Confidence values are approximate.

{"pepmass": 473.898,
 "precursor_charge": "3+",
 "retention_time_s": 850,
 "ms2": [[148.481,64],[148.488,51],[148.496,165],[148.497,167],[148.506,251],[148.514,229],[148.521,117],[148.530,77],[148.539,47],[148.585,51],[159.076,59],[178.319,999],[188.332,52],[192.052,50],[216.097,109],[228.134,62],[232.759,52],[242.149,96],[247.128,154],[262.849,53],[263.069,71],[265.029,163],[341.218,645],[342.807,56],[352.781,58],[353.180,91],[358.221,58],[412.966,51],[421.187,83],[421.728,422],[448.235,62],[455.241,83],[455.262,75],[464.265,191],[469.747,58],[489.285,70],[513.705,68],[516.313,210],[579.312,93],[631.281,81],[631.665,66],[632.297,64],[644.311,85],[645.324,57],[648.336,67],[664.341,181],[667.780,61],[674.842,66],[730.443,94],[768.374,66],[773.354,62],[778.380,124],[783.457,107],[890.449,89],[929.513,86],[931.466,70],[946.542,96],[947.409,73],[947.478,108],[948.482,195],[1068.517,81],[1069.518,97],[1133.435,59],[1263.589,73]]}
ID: DM[Oxidation]GVVIEGPHHGR
How sure: 90%
Other candidates: nothing close
Elemental formula: C59H94N20O19S
Monoisotopic mass: 1418.6725 Da
Explained intensity: 10%
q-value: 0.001
Assignments: y11 2+ at 579.312, z3 at 353.180, z6 at 644.311, z7 at 773.354, b2 at 263.069, c6 at 648.336, c9 at 931.466, c10 at 1068.517, z6+H at 645.324, c10 13C at 1069.518

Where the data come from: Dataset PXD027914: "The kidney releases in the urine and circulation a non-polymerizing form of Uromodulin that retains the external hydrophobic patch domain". The study asks whether a non-polymerizing form of uromodulin that keeps the external hydrophobic patch (THP+EHP) exists in urine and serum. Uromodulin was immunoprecipitated from human urine (after removing polymerizing THP) or from serum and digested with trypsin or chymotrypsin to map its C terminus by LC-MS/MS with different fragmentation modes. Sample conditions: organism: Homo sapiens; method: Orbitrap Fusion Lumos, trypsin digest, EThcD. Digestion of the proteins employed trypsin. Fragmentation was done with EThcD.